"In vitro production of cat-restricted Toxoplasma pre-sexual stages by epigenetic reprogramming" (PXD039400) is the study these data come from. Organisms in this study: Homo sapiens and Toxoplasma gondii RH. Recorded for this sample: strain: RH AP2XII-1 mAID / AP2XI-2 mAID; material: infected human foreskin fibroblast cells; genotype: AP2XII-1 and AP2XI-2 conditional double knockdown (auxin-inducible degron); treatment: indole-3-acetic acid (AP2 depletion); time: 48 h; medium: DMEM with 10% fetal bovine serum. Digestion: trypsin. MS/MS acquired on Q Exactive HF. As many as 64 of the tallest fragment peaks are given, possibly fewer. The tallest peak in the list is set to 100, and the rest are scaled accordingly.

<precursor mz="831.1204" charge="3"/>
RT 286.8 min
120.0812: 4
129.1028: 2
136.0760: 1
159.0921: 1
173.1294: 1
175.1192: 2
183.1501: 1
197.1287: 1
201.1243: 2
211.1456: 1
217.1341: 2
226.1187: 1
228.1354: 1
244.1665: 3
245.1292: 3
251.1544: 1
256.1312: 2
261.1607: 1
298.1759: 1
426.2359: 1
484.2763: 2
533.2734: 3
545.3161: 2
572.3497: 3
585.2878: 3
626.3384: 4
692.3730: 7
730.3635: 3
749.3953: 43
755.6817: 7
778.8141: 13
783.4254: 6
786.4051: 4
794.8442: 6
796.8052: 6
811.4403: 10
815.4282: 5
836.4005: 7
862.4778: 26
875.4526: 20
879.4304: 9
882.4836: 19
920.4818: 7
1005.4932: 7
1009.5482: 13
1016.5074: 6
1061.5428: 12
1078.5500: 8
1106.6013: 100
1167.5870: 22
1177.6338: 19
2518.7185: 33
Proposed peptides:
1. HDALKTYASLATLPFLSTVVTDK - 0.60
Fragment ions:
  120.0812 immonium F
  129.1028 y(1)-H2O
  136.0760 immonium Y
  749.3953 y(7)
  815.4282 b(15)++
  862.4778 y(8)
  1009.5482 y(9)
  1106.6013 y(10)
  1177.6338 y(22)++